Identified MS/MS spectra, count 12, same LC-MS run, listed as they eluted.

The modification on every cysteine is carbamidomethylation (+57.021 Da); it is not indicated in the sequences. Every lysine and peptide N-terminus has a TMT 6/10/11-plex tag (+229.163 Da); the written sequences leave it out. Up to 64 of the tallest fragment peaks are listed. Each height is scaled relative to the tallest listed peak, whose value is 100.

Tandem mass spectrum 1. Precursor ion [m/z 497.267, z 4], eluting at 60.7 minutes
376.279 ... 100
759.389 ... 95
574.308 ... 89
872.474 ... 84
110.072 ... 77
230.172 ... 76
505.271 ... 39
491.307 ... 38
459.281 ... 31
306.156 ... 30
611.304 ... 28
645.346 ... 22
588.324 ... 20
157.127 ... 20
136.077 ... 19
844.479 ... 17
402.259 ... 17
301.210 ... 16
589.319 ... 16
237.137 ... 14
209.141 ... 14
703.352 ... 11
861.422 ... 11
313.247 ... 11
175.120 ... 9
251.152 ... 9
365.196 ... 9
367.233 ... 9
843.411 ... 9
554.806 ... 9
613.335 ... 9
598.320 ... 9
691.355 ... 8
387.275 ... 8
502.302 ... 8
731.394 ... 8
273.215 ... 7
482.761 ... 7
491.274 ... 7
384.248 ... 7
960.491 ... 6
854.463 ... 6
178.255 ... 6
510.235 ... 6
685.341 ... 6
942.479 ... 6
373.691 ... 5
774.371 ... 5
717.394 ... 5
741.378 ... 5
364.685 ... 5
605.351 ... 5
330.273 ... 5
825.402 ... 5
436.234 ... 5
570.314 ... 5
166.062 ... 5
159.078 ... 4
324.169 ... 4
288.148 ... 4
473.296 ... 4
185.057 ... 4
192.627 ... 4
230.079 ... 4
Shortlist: {"ATGDANIHVSADNDK": 0.99}
Modified residues: only the fixed ones | Molecular formula: C77[13C]8H138N22[15N]2O30 | Calculated monoisotopic mass: 1985.0220 Da | Backbone bonds with an ion: 13 of 14 | Protein's organism: Desulfitobacterium hafniense | Order taken from the database: A11-D12
Peaks accounted for:
110.072	Imm-H
159.078	int TG
209.141	int HV-CO
230.079	int DN
230.172	whole tag
237.137	int HV
251.152	int IH
273.215	a1
301.210	b1
306.156	int HVS-H2O
324.169	int HVS
365.196	int NIH
376.279	y1
384.248	b2-H2O
402.259	b2
436.234	int ANIH
459.281	b3
473.296	y2-H2O
491.307	y2
505.271	b8 2+
554.806	b9 2+
574.308	b4
588.324	y3-NH3
589.319	b10-H2O 2+
598.320	b10 2+
605.351	y3
645.346	b5
691.355	b12 2+
703.352	y4-NH3
731.394	a6
741.378	b6-H2O
759.389	b6
844.479	a7
854.463	b7-H2O
861.422	y6-NH3
872.474	b7
960.491	y7-NH3

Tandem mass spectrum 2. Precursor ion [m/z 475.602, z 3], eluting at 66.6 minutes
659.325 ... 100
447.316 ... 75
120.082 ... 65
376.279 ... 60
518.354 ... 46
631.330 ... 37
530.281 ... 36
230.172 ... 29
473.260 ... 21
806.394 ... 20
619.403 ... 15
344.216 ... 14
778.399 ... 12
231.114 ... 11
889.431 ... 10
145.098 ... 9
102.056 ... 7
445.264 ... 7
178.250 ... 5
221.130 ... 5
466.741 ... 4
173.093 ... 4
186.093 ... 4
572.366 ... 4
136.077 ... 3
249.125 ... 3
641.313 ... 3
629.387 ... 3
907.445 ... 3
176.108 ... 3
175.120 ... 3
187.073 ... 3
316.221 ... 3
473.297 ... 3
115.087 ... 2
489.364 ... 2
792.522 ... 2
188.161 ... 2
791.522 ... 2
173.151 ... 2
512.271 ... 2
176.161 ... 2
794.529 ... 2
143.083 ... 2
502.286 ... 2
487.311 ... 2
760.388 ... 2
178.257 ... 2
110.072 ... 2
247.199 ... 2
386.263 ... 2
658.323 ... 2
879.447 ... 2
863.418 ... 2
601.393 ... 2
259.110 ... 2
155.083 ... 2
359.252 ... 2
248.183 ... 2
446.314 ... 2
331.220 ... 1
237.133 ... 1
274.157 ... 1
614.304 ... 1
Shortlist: {"NEGEFTAAK": 0.99}
Modified residues: only the fixed ones | Molecular formula: C57[13C]8H103N13[15N]2O20 | Calculated monoisotopic mass: 1423.7713 Da | Backbone bonds with an ion: 8 of 8 | Protein's organism: Desulfitobacterium hafniense | Order taken from the database: none
Peaks accounted for:
102.056	Imm-E
115.087	int AA-CO
120.082	Imm-F
143.083	int AA
145.098	int TA-CO
155.083	int TA-H2O
173.093	int TA
187.073	int EG
221.130	int FT-CO
230.172	whole tag
231.114	int FT-H2O
249.125	int FT
316.221	a1
344.216	b1
359.252	y1-NH3
376.279	y1
445.264	a2
447.316	y2
473.260	b2
502.286	a3
512.271	b3-H2O
518.354	y3
530.281	b3
601.393	y4-H2O
619.403	y4
631.330	a4
641.313	b4-H2O
659.325	b4
778.399	a5
806.394	b5
879.447	a6
889.431	b6-H2O
907.445	b6

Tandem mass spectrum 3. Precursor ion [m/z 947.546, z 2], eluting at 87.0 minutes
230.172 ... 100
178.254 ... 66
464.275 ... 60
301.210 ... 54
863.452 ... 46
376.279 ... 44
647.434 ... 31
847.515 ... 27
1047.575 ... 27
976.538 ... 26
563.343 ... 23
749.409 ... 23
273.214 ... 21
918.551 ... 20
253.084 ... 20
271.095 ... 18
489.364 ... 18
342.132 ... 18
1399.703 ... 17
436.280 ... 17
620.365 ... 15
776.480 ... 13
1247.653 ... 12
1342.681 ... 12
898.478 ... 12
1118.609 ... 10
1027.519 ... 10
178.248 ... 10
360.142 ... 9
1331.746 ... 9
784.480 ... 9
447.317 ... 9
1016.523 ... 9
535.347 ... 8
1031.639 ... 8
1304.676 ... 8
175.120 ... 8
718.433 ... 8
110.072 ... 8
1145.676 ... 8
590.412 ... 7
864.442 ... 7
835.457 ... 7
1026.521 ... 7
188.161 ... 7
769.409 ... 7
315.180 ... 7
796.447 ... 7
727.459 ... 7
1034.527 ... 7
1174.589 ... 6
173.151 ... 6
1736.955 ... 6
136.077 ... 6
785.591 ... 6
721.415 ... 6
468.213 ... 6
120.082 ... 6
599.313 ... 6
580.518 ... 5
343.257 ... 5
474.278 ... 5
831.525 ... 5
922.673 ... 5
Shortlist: {"AYVGENLAAEGTLK": 0.99}
Modified residues: only the fixed ones | Molecular formula: C79[13C]8H142N18[15N]2O26 | Calculated monoisotopic mass: 1893.0613 Da | Backbone bonds with an ion: 13 of 13 | Protein's organism: Desulfitobacterium hafniense | Order taken from the database: none
Peaks accounted for:
136.077	Imm-Y
230.172	whole tag
273.214	a1
301.210	b1
376.279	y1
436.280	a2
464.275	b2
489.364	y2
535.347	a3
563.343	b3
590.412	y3
620.365	b4
647.434	y4
721.415	a5
749.409	b5
776.480	y5
835.457	a6
847.515	y6
863.452	b6
918.551	y7
976.538	b7
1031.639	y8
1047.575	b8
1118.609	b9
1145.676	y9
1247.653	b10
1304.676	b11
1331.746	y11

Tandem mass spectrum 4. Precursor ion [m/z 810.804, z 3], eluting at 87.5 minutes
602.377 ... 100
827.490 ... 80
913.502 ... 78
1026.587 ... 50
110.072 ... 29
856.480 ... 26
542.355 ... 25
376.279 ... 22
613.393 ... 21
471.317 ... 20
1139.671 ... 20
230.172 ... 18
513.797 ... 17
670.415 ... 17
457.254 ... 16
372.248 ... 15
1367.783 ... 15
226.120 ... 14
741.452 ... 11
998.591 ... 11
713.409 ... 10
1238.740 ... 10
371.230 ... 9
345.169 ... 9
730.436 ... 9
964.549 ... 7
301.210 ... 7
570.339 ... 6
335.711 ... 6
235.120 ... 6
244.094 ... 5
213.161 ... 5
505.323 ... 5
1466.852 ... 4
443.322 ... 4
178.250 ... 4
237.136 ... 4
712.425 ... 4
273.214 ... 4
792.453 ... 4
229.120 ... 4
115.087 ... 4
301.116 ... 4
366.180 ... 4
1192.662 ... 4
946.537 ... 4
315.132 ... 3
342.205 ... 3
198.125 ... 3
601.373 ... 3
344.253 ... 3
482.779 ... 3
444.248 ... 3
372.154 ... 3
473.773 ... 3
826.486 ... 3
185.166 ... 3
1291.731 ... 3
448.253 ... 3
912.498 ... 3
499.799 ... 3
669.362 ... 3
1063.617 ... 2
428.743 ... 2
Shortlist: {"AAVAAGADGIIVEVHPQPEK": 0.99}
Modified residues: only the fixed ones | Molecular formula: C103[13C]8H182N26[15N]2O32 | Calculated monoisotopic mass: 2429.3684 Da | Backbone bonds with an ion: 19 of 19 | Protein's organism: Desulfitobacterium hafniense | Order taken from the database: none
Peaks accounted for:
110.072	Imm-H
185.166	int IV-CO
198.125	int PQ-CO
213.161	int IV
226.120	int PQ
229.120	int VE
230.172	whole tag
235.120	int HP
237.136	int VH
244.094	int GAD
273.214	a1
301.116	int GADG
301.210	b1
315.132	int AGAD
342.205	int IVE
344.253	a2
366.180	int EVH
372.248	b2
376.279	y1
443.322	a3
471.317	b3
473.773	y6-H2O 2+
482.779	y6 2+
505.323	y2
542.355	b4
602.377	y3
613.393	b5
670.415	b6
712.425	y4-H2O
713.409	y4-NH3
730.436	y4
741.452	b7
827.490	y5
856.480	b8
913.502	b9
946.537	y6-H2O
964.549	y6
998.591	a10
1026.587	b10
1063.617	y7
1139.671	b11
1192.662	y8
1238.740	b12
1291.731	y9
1367.783	b13
1466.852	b14

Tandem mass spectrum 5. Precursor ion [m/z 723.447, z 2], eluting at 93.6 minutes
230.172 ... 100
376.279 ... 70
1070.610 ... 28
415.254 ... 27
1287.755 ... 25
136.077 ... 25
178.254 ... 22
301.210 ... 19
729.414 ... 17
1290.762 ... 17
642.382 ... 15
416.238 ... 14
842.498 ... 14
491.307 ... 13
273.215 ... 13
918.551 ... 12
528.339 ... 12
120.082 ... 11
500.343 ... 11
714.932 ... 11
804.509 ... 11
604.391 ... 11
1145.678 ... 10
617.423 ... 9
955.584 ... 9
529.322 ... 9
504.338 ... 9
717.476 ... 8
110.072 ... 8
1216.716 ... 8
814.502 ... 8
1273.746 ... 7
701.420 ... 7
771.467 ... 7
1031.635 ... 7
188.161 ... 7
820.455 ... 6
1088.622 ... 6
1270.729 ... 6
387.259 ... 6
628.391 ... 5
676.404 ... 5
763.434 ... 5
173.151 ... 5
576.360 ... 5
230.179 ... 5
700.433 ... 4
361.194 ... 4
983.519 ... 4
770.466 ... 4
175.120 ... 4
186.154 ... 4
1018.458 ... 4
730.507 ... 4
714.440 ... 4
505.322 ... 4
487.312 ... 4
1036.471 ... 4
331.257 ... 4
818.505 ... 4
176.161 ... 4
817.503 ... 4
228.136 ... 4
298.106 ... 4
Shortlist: {"ANLNSLLDK": 0.99}
Modified residues: only the fixed ones | Molecular formula: C58[13C]8H114N14[15N]2O19 | Calculated monoisotopic mass: 1444.8655 Da | Backbone bonds with an ion: 8 of 8 | Protein's organism: Desulfitobacterium hafniense | Order taken from the database: none
Peaks accounted for:
228.136	int NL
230.172	whole tag
273.215	a1
301.210	b1
376.279	y1
387.259	a2
415.254	b2
491.307	y2
500.343	a3
528.339	b3
604.391	y3
642.382	b4
701.420	a5
714.440	p-H2O 2+
714.932	p-NH3 2+
717.476	y4
729.414	b5
804.509	y5
814.502	a6
842.498	b6
918.551	y6
955.584	b7
1031.635	y7
1070.610	b8
1145.678	y8

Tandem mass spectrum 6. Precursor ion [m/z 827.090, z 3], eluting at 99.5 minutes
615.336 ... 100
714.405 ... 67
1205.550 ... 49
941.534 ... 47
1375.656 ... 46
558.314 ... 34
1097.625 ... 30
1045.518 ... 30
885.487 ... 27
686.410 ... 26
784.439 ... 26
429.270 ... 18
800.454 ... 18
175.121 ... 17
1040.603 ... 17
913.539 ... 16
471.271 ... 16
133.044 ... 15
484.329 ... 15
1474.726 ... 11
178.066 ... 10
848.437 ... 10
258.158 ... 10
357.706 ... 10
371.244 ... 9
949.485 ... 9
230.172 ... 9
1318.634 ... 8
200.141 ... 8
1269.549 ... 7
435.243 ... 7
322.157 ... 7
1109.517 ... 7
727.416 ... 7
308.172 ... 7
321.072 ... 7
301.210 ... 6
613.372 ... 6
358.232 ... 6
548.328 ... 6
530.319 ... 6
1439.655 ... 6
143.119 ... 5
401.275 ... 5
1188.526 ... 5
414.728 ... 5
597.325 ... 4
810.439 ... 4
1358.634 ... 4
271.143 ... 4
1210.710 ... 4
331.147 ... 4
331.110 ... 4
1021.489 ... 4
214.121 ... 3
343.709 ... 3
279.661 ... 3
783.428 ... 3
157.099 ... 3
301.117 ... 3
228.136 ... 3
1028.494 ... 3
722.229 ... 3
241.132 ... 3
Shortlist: {"AGAEGVNIVGICCTGNELLM(ox)R": 0.99}
Modified residues: oxidation on M20 | Molecular formula: C99[13C]4H176N29[15N]O34S3 | Calculated monoisotopic mass: 2478.2232 Da | Backbone bonds with an ion: 17 of 20 | Protein's organism: Desulfitobacterium hafniense | Order taken from the database: N7-I8, G15-E17
Peaks accounted for:
133.044	Imm-C(cam)
157.099	int GV
175.121	y1
200.141	int NI-CO
214.121	int VN
228.136	int NI
230.172	whole tag
258.158	y2-CH4SO
271.143	int GVN
301.117	int GNE
301.210	b1
321.072	int CC
322.157	y2
331.147	int GIC
358.232	b2
371.244	y3-CH4SO
401.275	a3
429.270	b3
435.243	y3
484.329	y4-CH4SO
530.319	y4-H2O
548.328	y4
558.314	b4
597.325	b5-H2O
613.372	y5-CH4SO
615.336	b5
686.410	a6
714.405	b6
727.416	y6-CH4SO
784.439	y7-CH4SO
810.439	b7-H2O
848.437	y7
885.487	y8-CH4SO
913.539	a8
941.534	b8
949.485	y8
1040.603	b9
1045.518	y9-CH4SO
1097.625	b10
1109.517	y9
1205.550	y10-CH4SO
1210.710	b11
1269.549	y10
1318.634	y11-CH4SO
1375.656	y12-CH4SO
1439.655	y12
1474.726	y13-CH4SO

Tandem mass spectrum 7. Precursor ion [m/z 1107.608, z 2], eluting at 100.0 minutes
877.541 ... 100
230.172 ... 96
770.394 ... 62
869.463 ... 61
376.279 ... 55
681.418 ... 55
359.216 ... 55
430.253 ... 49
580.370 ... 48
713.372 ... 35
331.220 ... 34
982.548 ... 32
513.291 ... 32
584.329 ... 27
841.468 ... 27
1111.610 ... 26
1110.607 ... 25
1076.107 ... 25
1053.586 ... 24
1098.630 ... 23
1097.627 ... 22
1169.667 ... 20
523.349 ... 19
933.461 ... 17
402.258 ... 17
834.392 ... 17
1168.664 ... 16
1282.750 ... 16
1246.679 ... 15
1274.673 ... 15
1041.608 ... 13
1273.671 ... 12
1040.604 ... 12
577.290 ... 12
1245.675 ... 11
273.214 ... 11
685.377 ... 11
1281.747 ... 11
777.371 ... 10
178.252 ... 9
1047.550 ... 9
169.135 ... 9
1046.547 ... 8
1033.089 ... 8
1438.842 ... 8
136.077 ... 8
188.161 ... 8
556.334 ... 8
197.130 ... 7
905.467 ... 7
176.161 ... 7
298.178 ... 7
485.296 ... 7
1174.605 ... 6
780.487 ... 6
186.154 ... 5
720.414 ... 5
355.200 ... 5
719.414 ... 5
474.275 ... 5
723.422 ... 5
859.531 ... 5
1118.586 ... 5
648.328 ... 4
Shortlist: {"EAM(ox)AEGVLAGYPVTGFK": 0.99}
Modified residues: oxidation on M3 | Molecular formula: C95[13C]8H162N20[15N]2O29S | Calculated monoisotopic mass: 2213.1808 Da | Backbone bonds with an ion: 16 of 16 | Protein's organism: Desulfitobacterium hafniense | Order taken from the database: none
Peaks accounted for:
136.077	Imm-Y
169.135	int PV-CO
197.130	int PV
230.172	whole tag
298.178	int PVT
331.220	a1
355.200	int PVTG
359.216	b1
376.279	y1
402.258	a2
430.253	b2
513.291	b3-CH4SO
523.349	y2
577.290	b3
580.370	y3
584.329	b4-CH4SO
648.328	b4
681.418	y4
713.372	b5-CH4SO
770.394	b6-CH4SO
777.371	b5
780.487	y5
834.392	b6
859.531	y6-H2O
869.463	b7-CH4SO
877.541	y6
905.467	a7
933.461	b7
982.548	b8-CH4SO
1040.604	y7
1041.608	y7 isotope
1046.547	b8
1047.550	b8 isotope
1053.586	b9-CH4SO
1097.627	y8
1098.630	y8 isotope
1110.607	b10-CH4SO
1111.610	b10-CH4SO isotope
1168.664	y9
1169.667	y9 isotope
1174.605	b10
1273.671	b11-CH4SO
1274.673	b11-CH4SO isotope
1281.747	y10
1282.750	y10 isotope

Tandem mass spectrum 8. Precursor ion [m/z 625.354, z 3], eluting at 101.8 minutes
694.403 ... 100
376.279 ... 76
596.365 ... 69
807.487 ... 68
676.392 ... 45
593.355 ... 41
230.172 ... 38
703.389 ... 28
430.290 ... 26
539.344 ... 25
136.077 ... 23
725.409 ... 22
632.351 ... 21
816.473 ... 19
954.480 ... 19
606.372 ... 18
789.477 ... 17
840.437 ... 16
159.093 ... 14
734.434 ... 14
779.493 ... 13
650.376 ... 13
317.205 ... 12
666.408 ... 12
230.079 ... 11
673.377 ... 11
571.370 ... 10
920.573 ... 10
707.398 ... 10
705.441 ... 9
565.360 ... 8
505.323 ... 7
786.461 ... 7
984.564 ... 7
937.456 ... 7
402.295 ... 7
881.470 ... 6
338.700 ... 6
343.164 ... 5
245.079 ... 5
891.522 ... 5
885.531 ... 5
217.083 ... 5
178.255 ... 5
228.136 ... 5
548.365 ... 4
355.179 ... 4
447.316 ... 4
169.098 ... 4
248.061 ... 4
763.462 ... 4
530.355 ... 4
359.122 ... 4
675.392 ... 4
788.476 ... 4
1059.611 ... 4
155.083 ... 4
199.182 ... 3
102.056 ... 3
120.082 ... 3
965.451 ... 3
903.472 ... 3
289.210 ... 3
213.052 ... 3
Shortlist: {"SLYTLINDEGYK": 0.99}
Modified residues: only the fixed ones | Molecular formula: C80[13C]8H138N16[15N]2O26 | Calculated monoisotopic mass: 1873.0239 Da | Backbone bonds with an ion: 11 of 11 | Protein's organism: Desulfitobacterium hafniense | Order taken from the database: none
Peaks accounted for:
102.056	Imm-E
136.077	Imm-Y
217.083	int DE-CO
228.136	int IN
230.079	int ND
230.172	whole tag
245.079	int DE
289.210	a1
317.205	b1
343.164	int IND
359.122	int NDE
376.279	y1
402.295	a2
430.290	b2
539.344	y2
565.360	a3
593.355	b3
596.365	y3
632.351	y9-H2O 2+
666.408	a4
676.392	b4-H2O
694.403	b4
707.398	y4-H2O
725.409	y4
779.493	a5
789.477	b5-H2O
807.487	b5
840.437	y5
920.573	b6
937.456	y6-NH3
954.480	y6

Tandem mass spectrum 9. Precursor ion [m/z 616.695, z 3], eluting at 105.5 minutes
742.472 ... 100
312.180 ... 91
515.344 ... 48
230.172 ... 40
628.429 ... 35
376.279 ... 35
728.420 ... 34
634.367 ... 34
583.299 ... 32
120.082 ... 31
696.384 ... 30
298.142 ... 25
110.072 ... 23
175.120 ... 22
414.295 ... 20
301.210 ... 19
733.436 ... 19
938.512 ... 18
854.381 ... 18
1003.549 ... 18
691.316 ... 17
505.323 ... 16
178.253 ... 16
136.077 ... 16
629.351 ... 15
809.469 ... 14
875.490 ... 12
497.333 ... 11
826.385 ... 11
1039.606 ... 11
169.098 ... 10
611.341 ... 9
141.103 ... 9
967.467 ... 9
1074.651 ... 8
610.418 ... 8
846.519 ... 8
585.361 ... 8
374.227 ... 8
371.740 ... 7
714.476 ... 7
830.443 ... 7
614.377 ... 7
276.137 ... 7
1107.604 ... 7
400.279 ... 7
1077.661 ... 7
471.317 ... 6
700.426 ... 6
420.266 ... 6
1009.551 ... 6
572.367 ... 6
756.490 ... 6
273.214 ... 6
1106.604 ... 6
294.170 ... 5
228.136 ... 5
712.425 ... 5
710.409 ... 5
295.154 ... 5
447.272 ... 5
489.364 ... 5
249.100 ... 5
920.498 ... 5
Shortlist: {"AITINPAEILGVDHR": 0.99}
Modified residues: only the fixed ones | Molecular formula: C79[13C]4H139N22[15N]O24 | Calculated monoisotopic mass: 1847.0468 Da | Backbone bonds with an ion: 12 of 14 | Protein's organism: Desulfitobacterium hafniense | Order taken from the database: G11-D13
Peaks accounted for:
110.072	Imm-H
141.103	int PA-CO
169.098	int PA
175.120	y1
228.136	int IN
230.172	whole tag
273.214	a1
294.170	y2-H2O
295.154	y2-NH3
298.142	int PAE
301.210	b1
312.180	y2
414.295	b2
497.333	b3-H2O
515.344	b3
583.299	y5
610.418	b4-H2O
628.429	b4
696.384	y6
714.476	a5
742.472	b5
809.469	y7
920.498	y8-H2O
938.512	y8
1009.551	y9
1039.606	b8
1106.604	y10
1107.604	y10 isotope

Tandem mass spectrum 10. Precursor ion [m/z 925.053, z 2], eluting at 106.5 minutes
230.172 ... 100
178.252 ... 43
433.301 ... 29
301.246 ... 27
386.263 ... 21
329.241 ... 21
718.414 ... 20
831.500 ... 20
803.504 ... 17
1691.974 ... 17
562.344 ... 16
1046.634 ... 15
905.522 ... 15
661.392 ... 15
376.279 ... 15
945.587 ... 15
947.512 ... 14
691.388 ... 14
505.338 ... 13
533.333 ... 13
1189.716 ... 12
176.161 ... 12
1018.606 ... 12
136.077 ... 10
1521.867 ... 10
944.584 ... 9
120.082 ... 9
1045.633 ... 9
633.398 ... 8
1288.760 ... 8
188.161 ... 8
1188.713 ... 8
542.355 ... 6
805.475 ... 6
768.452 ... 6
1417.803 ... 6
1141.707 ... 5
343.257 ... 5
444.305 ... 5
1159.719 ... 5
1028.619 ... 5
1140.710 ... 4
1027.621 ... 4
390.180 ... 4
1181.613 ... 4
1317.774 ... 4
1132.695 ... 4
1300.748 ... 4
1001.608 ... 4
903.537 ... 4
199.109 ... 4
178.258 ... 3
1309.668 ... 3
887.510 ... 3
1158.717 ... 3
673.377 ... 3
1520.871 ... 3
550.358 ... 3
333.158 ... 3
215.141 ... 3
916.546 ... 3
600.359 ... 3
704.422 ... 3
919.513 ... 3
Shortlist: {"VGFQGIITIEEGK": 0.99}
Modified residues: only the fixed ones | Molecular formula: C79[13C]8H143N17[15N]2O24 | Calculated monoisotopic mass: 1848.0762 Da | Backbone bonds with an ion: 12 of 12 | Protein's organism: Desulfitobacterium hafniense | Order taken from the database: none
Peaks accounted for:
120.082	Imm-F
215.141	int IT
230.172	whole tag
301.246	a1
329.241	b1
333.158	int GFQ
376.279	y1
386.263	b2
390.180	int GFQG
433.301	y2
505.338	a3
533.333	b3
562.344	y3
633.398	a4
661.392	b4
673.377	y4-H2O
691.388	y4
718.414	b5
803.504	a6
831.500	b6
887.510	y6-H2O
905.522	y6
916.546	p-NH3 2+
944.584	b7
1018.606	y7
1027.621	b8-H2O
1028.619	b8-H2O isotope
1045.633	b8
1140.710	b9-H2O
1141.707	b9-H2O isotope
1158.717	b9
1188.713	y9
1520.871	y12

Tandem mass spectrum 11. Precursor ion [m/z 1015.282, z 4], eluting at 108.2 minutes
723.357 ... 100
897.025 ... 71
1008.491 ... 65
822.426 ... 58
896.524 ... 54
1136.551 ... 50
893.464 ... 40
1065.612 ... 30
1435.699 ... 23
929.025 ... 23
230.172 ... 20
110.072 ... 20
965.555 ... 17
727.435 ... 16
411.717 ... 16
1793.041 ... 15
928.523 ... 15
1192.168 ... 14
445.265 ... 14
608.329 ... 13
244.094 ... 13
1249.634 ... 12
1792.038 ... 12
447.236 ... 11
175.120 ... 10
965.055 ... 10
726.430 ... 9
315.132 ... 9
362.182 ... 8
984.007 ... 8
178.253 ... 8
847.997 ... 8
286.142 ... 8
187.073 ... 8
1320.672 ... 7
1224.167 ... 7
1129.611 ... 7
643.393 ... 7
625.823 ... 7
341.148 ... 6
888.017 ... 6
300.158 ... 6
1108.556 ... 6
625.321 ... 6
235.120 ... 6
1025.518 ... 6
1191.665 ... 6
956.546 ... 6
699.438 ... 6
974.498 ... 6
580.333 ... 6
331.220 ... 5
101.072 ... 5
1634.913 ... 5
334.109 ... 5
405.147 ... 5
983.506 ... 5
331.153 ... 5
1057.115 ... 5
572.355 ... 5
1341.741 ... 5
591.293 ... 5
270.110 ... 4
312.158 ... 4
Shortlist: {"TNYDVADQLADIGM(ox)EAIHPNASKPLEM(ox)AGINLR": 0.99}
Modified residues: oxidation on M14 and oxidation on M27 | Molecular formula: C169[13C]8H287N45[15N]2O57S2 | Calculated monoisotopic mass: 4057.0654 Da | Backbone bonds with an ion: 16 of 32 | Protein's organism: Desulfitobacterium hafniense | Order taken from the database: I12-H18, P19-K23, P24-M27, G29-L32
Peaks accounted for:
101.072	Imm-Q
110.072	Imm-H
175.120	y1
187.073	int AD
230.172	whole tag
235.120	int HP
244.094	int DQ
286.142	int DVA
300.158	int LAD
315.132	int ADQ
331.220	b1
334.109	int GM(ox)E
405.147	int GM(ox)EA
445.265	b2
572.355	y5
580.333	a3
608.329	b3
643.393	y6
723.357	b4
726.430	y7-CH4SO
727.435	int PNASK
822.426	b5
893.464	b6
896.524	y15-CH4SO 2+
897.025	y15-CH4SO 2+ isotope
928.523	y15 2+
929.025	y15 2+ isotope
1008.491	b7
1065.612	y10-CH4SO
1108.556	a8
1129.611	y10
1136.551	b8
1249.634	b9
1320.672	b10
1435.699	b11
1792.038	y15-CH4SO
1793.041	y15-CH4SO isotope

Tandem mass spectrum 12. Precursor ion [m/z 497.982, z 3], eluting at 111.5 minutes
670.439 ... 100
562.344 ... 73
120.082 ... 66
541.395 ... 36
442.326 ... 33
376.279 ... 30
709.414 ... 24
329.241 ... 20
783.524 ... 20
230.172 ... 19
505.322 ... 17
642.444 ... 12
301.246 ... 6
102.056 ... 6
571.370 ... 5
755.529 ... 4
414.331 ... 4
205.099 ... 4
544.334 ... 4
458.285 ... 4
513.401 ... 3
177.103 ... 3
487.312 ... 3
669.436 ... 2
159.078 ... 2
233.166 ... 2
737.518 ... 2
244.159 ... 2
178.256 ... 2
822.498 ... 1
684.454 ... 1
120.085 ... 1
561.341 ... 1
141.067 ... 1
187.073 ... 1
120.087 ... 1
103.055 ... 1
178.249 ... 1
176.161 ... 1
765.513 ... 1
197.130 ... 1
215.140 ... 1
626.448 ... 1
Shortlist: {"VIVEIFGEK": 0.99}
Modified residues: only the fixed ones | Molecular formula: C65[13C]8H120N12[15N]2O18 | Calculated monoisotopic mass: 1490.9114 Da | Backbone bonds with an ion: 8 of 8 | Protein's organism: Desulfitobacterium hafniense | Order taken from the database: none
Peaks accounted for:
102.056	Imm-E
120.082	Imm-F
159.078	int GE-CO
177.103	int FG-CO
187.073	int GE
205.099	int FG
230.172	whole tag
244.159	y2-H2O 2+
301.246	a1
329.241	b1
376.279	y1
414.331	a2
442.326	b2
487.312	y2-H2O
505.322	y2
513.401	a3
541.395	b3
544.334	y3-H2O
562.344	y3
642.444	a4
670.439	b4
709.414	y4
755.529	a5
765.513	b5-H2O
783.524	b5
822.498	y5

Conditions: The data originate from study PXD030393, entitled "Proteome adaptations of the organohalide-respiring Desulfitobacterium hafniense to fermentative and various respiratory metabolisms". The sample material stems from Desulfitobacterium hafniense DCB-2. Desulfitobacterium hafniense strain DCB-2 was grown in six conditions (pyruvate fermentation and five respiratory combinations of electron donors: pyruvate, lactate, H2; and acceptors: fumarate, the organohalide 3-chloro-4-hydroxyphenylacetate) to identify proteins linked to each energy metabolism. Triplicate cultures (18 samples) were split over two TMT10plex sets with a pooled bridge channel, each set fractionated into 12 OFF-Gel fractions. Recorded for this sample: strain: DCB-2; material: cells; extract: OFF-Gel peptide fraction; fraction: 02. The digest was prepared with trypsin. Fragment spectra were generated by HCD and measured on Orbitrap Fusion Lumos.